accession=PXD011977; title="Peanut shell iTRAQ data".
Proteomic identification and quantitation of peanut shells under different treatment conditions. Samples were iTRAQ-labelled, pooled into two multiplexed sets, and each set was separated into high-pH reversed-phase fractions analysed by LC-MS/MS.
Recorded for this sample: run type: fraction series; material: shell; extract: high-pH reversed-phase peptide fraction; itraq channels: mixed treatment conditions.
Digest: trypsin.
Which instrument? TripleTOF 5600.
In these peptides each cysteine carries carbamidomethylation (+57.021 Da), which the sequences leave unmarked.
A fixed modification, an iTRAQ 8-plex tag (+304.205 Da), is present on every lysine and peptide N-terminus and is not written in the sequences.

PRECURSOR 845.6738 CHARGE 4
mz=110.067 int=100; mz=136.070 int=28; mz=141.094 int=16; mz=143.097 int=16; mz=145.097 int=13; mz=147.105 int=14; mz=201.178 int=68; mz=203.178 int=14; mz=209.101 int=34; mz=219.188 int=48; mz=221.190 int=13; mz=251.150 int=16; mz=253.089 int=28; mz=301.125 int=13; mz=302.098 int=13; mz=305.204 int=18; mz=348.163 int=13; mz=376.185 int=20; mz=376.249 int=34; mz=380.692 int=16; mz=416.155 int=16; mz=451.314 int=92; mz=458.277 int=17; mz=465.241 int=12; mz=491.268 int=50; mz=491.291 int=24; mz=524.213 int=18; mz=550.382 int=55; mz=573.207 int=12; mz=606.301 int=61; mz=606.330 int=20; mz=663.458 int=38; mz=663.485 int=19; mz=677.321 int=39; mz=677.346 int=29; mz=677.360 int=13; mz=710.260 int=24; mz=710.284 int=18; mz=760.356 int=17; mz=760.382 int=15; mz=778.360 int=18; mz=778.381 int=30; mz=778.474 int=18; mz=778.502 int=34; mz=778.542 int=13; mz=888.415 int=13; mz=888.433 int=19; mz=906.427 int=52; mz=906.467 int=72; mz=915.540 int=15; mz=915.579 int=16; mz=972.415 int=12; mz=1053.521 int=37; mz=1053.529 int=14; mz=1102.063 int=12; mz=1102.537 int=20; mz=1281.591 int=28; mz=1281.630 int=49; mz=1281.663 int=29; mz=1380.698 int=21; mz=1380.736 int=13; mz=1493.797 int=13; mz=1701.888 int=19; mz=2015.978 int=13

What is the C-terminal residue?
Lysine (K).

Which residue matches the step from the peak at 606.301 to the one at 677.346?
With a residue mass of 71.037, alanine (A) matches the gap of 71.045.

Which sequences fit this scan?
ADDATQFLDVIHAAEDADVYHDLVK (confidence 99%)

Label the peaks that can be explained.
mz,ion
451.31,y1
606.30,b3
550.38,y2
906.43,b22^3
491.27,b2
1281.63,b9
663.46,y3
1053.52,b7
778.50,y4
376.25,b1
778.38,b5
677.35,b4
1380.70,b10
376.19,int. FLD
1701.89,b13
888.43,b6-18
458.28,y5^2
416.16,int. YHD
915.54,y5
760.38,b5-18
1493.80,b11
302.10,int. DDA
465.24,int. DVIH

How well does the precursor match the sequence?
The m/z should be 845.6871 in theory, so the error is -15.7 ppm.

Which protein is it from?
Clathrin heavy chain (Ahy_B10g103140, A0A444X3L0), residues 1147 to 1171.

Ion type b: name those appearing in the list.
b1, b2, b3, b4, b5, b7, b9, b10, b11, b13 and b22.